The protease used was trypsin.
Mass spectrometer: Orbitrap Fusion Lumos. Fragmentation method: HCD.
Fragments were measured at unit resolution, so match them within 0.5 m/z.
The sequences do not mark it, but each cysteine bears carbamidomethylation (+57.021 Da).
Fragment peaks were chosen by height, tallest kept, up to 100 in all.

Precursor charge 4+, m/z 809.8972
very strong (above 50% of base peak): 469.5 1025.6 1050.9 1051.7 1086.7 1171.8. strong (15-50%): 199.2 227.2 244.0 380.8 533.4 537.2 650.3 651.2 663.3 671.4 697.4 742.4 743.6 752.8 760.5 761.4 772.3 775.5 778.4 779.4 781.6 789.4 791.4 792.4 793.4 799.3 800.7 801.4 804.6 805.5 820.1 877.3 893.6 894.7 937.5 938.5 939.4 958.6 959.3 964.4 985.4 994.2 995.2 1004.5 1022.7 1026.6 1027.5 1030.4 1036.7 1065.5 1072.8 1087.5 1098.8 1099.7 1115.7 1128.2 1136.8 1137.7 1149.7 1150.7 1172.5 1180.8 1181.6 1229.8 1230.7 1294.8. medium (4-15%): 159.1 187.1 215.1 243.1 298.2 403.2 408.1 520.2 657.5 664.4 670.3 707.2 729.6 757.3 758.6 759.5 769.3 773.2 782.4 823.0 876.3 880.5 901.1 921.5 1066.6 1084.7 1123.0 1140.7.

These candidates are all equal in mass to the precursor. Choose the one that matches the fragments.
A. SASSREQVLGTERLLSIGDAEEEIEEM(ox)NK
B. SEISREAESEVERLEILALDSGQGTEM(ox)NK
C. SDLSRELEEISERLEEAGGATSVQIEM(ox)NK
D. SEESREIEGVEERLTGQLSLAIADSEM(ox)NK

C, namely SDLSRELEEISERLEEAGGATSVQIEM(ox)NK. Match counts for b and y ions: 16 for A, 13 for B, 27 for C and 12 for D.

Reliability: 99%
Explained peaks: 403.2 b4 | 408.1 y3 | 520.2 y4-NH3 | 533.4 y9²⁺ | 537.2 y4 | 650.3 y5 | 651.2 y5 M+1 | 670.3 b6-H2O | 761.4 y6-NH3 | 778.4 y6 | 779.4 y6 M+1 | 805.5 parent-H2O⁴⁺ | 877.3 y7 | 958.6 b16²⁺ | 964.4 y8 | 994.2 b17²⁺ | 1022.7 b18²⁺ | 1050.9 b19²⁺ | 1065.5 y9 | 1066.6 y9 M+1 | 1086.7 b20²⁺ | 1128.2 b21-H2O²⁺ | 1171.8 b22-H2O²⁺ | 1180.8 b22²⁺